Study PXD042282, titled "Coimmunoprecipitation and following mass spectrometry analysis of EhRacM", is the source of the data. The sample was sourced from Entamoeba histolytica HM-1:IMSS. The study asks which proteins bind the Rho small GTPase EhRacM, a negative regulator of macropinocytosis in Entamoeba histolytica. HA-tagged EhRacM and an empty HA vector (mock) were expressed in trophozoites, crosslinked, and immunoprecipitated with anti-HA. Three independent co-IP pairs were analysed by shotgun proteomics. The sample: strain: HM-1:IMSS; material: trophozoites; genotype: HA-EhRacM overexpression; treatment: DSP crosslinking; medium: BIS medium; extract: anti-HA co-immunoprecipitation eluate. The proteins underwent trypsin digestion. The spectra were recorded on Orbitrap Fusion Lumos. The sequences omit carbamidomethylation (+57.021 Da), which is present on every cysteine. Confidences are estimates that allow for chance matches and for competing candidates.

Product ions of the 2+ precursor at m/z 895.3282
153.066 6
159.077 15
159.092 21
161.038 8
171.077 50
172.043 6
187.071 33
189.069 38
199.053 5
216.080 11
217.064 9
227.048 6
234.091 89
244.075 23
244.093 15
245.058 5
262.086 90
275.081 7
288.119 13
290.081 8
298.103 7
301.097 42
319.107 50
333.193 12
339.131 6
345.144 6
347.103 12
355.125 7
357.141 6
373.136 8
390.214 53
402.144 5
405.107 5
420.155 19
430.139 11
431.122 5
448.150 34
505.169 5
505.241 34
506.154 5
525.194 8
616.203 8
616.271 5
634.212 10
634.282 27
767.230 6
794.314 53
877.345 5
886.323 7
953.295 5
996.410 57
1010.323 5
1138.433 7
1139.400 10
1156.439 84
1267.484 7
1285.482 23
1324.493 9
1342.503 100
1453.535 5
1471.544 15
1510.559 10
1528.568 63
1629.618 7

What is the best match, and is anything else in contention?
CTGEGECTTCEDGWK [confident]

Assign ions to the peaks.
| m/z | ion |
|---|---|
| 1342.503 | y11 |
| 262.086 | b2 |
| 234.091 | a2 |
| 1156.439 | y9 |
| 1528.568 | y13 |
| 996.410 | y8 |
| 794.314 | y6 |
| 390.214 | y3 |
| 319.107 | b3 |
| 301.097 | b3-H2O |
| 448.150 | b4 |
| 505.241 | y4 |
| 187.071 | int(GE) |
| 634.282 | y5 |
| 244.075 | b2-H2O |
| 1285.482 | y10 |
| 159.092 | Imm-W |
| 420.155 | a4 |
| 244.093 | int(GEG) |
| 1471.544 | y12 |
| 159.077 | int(TG) |
| 288.119 | int(TGE) |
| 333.193 | y2 |
| 347.103 | int(GEC) |
| 430.139 | b4-H2O |
| 1510.559 | y13-H2O |
| 634.212 | b6 |
| 1324.493 | y11-H2O |
| 616.203 | b6-H2O |
| 290.081 | int(EC) |
| 373.136 | int(GEGE) |
| 1138.433 | y9-H2O |
| 886.323 | p-H2O 2+ |
| 1267.484 | y10-H2O |
| 1629.618 | y14 |
| 405.107 | int(CED) |
| 616.271 | y5-H2O |
| 505.169 | b5 |
| 506.154 | int(TCED) |
| 877.345 | y7-H2O |
| 1453.535 | y12-H2O |